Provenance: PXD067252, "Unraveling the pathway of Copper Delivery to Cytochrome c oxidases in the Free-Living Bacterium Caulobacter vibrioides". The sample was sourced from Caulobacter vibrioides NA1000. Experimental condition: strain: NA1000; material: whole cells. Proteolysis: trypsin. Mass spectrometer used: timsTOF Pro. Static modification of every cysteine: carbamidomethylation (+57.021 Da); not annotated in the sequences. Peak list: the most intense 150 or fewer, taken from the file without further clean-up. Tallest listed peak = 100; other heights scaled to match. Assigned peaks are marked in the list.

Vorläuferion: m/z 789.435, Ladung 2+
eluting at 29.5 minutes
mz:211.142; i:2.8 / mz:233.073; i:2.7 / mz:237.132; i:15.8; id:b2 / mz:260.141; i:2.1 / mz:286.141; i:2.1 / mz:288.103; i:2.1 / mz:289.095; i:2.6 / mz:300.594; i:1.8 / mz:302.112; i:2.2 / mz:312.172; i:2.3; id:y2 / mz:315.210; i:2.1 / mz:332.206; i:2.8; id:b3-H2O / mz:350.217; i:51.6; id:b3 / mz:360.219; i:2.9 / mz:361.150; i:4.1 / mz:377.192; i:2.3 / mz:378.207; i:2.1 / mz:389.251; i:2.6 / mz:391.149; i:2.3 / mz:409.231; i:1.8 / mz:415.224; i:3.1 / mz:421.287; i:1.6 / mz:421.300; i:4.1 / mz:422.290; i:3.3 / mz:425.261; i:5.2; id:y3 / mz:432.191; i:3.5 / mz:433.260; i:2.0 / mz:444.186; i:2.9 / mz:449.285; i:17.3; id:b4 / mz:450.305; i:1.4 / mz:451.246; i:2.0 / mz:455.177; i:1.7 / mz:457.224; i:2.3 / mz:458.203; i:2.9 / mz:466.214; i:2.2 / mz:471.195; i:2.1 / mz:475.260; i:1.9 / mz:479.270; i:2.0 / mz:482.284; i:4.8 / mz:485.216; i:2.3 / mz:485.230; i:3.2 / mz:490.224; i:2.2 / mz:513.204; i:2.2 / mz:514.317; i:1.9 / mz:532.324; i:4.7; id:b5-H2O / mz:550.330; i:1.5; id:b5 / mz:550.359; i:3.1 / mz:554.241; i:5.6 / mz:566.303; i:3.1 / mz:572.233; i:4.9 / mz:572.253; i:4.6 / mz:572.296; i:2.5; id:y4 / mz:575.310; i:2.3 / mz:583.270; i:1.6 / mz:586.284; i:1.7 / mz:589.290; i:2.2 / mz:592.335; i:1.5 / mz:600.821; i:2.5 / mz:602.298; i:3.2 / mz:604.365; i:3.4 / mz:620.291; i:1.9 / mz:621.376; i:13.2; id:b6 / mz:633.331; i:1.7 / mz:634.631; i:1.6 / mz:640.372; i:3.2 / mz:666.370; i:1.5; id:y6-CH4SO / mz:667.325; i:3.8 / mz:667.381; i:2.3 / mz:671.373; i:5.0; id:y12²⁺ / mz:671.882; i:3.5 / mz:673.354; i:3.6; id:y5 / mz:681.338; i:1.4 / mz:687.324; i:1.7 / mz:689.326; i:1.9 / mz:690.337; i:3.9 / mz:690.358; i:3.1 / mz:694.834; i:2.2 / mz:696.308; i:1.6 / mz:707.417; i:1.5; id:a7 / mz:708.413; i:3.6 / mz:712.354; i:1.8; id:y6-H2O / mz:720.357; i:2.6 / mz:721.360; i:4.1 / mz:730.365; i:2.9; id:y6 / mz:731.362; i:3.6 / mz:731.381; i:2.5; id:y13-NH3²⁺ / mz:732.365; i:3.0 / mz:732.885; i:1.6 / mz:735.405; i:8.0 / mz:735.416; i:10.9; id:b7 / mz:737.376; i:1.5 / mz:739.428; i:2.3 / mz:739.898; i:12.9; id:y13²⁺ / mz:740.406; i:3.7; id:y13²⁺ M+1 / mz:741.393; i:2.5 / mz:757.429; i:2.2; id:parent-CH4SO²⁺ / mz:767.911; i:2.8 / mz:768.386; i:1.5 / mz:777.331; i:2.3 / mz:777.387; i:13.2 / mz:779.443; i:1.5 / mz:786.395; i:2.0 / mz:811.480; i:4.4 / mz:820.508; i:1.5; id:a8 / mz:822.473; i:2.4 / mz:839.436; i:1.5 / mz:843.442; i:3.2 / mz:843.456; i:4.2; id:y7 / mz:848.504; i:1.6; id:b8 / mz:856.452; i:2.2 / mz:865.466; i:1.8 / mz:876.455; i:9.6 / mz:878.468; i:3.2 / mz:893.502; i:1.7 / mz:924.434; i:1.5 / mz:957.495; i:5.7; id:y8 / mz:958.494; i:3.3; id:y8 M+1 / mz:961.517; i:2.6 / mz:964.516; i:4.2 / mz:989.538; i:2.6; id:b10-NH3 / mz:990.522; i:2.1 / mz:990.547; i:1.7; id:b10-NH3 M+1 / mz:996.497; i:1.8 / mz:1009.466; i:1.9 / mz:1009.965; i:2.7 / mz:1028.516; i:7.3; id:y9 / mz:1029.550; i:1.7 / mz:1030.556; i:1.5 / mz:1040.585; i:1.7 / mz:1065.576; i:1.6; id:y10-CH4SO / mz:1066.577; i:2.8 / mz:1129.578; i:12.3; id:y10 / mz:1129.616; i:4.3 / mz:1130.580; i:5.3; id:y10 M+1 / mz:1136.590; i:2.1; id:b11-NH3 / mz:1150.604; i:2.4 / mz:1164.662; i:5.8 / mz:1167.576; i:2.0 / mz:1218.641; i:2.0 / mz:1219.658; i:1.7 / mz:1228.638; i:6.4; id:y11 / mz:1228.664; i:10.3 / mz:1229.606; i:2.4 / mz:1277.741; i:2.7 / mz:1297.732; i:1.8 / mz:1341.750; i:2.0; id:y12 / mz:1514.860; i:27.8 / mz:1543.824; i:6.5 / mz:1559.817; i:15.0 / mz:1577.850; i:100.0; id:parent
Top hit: VHLVTANLGTM[Oxidation]LHR [99%]
Mods: oxidation on M11; Chemical formula: C68H116N22O19S; Share of listed intensity explained: 47%; Taxon: Caulobacter vibrioides; Neutral mass: 1576.855 Da; Stretches of unproven order: H13-R14
Further peaks fit a co-eluting peptide: SLCAGTIVGSGTVSNR, 2+, precursor 789.90. Ions: b3 361.150, b4 432.191, y4 475.260, y6 633.331, y7 720.357, y8 777.387, y9 876.455, y13 1218.641